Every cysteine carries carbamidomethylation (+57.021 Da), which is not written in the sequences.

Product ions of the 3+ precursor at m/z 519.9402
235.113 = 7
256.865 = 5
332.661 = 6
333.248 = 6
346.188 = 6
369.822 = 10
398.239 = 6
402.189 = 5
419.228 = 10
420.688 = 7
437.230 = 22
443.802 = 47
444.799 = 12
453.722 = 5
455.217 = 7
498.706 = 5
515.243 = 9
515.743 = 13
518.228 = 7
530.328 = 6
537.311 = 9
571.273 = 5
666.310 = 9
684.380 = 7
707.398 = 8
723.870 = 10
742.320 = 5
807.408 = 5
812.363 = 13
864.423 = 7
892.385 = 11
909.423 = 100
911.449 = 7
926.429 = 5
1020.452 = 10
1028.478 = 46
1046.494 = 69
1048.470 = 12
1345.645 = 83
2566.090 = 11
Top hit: LVWIHPFFDGNGR (very strong)
Theoretical neutral mass: 1556.7888 Da | Mass error: +6.4 ppm | Cleavages seen: 6 of 12 | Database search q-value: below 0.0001 | Taxon: Flavobacterium johnsoniae | Precursor neutral mass: 1556.799 Da
Labelled peaks: y(8) at 909.42, y(11) at 1345.65, y(9) at 1046.49, y(9)-H2O at 1028.48, int WIH at 437.23, y(7) at 812.36, y(8)-NH3 at 892.39, y(5) at 518.23, y(8) 2+ at 455.22, y(3) at 346.19, y(10)-H2O 2+ at 571.27

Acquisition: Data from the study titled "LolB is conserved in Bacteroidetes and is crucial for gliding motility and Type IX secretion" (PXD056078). The sample was taken from Flavobacterium johnsoniae. The sample was digested using trypsin. MS instrument: timsTOF Pro.